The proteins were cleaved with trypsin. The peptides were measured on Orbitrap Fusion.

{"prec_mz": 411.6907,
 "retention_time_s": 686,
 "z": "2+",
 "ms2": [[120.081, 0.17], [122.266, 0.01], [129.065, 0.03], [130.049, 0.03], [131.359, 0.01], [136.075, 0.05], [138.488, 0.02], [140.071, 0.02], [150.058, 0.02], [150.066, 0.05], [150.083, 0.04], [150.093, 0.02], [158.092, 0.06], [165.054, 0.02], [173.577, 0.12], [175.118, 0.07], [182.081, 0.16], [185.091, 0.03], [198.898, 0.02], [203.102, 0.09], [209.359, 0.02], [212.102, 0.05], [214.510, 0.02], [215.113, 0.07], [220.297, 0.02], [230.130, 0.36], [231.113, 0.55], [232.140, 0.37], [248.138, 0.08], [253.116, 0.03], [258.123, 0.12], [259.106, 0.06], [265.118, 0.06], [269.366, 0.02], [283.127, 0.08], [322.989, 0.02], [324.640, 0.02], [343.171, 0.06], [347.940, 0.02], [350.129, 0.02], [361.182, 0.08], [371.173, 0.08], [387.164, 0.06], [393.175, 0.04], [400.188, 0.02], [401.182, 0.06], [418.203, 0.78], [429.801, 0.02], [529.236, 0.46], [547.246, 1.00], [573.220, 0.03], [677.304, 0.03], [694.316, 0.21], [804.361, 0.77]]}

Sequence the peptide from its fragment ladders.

Precursor: m/z 411.6907; charge: 2+; neutral mass: 821.367 Da.

y series, C-terminal end first, starting from the mass of water plus a proton (19.018):
y1 175.118: +156.100 = R
y2 232.140: +57.022 = G
y3 361.182: +129.042 = E
y4 418.203: +57.021 = G
y5 547.246: +129.043 = E
y6 694.316: +147.070 = F
What is left from the last y ion to MH+: 128.06 = Q

Calculated mass 821.367 Da; matched peptide QFEGEGR.

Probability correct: 99%
Fragment matches: y5 at 547.246, y4 at 418.203, y5-H2O at 529.236, y2 at 232.140, y6 at 694.316, F immonium at 120.081, b2-H2O at 258.123, y3 at 361.182, a2 at 248.138, y2-NH3 at 215.113, y1 at 175.118, b2-NH3 at 259.106, b3-H2O at 387.164, y3-H2O at 343.171, y1-NH3 at 158.092